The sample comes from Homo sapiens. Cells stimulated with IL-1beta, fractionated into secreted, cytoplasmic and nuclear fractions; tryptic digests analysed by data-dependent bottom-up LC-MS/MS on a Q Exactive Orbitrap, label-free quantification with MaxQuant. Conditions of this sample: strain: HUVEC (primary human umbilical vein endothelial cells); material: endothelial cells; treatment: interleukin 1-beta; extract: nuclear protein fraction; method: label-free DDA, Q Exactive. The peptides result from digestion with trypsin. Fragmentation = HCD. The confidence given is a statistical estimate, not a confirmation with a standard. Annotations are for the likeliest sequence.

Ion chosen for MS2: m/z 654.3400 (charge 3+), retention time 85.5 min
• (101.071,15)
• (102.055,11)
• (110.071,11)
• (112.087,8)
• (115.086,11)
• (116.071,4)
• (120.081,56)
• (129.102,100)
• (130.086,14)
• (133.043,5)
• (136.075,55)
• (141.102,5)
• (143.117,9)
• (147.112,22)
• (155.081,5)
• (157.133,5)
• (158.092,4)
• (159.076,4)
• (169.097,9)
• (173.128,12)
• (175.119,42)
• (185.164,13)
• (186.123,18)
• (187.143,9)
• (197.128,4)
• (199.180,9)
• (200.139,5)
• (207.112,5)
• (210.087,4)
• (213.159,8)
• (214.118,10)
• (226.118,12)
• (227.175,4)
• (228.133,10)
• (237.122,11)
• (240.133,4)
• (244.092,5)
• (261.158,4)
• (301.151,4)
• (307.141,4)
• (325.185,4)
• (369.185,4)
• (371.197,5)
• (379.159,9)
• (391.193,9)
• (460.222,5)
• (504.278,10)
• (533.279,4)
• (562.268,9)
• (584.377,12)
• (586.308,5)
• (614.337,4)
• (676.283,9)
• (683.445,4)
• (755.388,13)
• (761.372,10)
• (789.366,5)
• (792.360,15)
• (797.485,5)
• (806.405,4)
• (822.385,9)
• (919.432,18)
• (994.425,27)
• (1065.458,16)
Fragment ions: y(1) 175.119, y(3) 391.193, y(4) 504.278, y(6) 792.360, y(8) 994.425, y(9) 1065.458, b(2) 186.123, b(6) 584.377, b(7) 683.445, b(8) 797.485, y(1)-NH3 158.092, b(2)-NH3 169.097, imm. Q 101.071, imm. R-NH3 112.087, imm. C(cam) 133.043
Best candidate: GKVSLVVNVASDC[+57.0215]QLTDR
Chance of being right: 99%
Alternative assignments: none close
Modified residues: carbamidomethylation on C13
Chemical formula: C81H141N25O29S
Calculated mass: 1960.0048 Da
Error: -3.4 ppm
Explained intensity: 26%
Protein match: Probable glutathione peroxidase 8 (GPX8, Q8TED1)
Observed mass: 1959.998 Da